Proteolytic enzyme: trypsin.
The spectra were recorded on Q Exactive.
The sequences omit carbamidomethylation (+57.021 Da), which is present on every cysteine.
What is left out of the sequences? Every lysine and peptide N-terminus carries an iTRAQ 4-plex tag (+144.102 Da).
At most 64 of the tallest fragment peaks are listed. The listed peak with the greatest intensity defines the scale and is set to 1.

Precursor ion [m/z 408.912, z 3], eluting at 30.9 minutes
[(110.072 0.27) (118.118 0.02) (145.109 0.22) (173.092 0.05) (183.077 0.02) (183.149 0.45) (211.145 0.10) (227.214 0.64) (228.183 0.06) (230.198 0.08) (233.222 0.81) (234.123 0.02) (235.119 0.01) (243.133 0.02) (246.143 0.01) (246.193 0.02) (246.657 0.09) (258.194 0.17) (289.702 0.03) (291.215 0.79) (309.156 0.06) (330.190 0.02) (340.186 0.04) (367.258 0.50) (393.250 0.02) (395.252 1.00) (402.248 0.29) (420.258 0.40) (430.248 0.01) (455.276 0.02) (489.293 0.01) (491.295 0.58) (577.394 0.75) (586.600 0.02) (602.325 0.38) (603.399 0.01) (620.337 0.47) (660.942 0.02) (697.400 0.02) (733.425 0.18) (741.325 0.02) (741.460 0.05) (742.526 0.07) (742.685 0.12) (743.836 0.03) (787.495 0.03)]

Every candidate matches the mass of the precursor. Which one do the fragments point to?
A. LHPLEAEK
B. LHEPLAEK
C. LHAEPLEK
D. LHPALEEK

Candidate A, LHPLEAEK. b and y ions matched: 8 for A, 5 for B, 4 for C and 6 for D.

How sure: 0.99
Assigned peaks: y_1 (291.215); y_2 (420.258); y_3 (491.295); y_4 (620.337); y_5 (733.425); b_1 (258.194); b_2 (395.252); b_3++ (246.657); y_2-H2O (402.248); y_4-H2O (602.325); a_1 (230.198); a_2 (367.258); int. PL-CO (183.149); int. PL (211.145); int. HP (235.119); int. LE (243.133); int. PLE (340.186); immonium H (110.072); intact tag (145.109)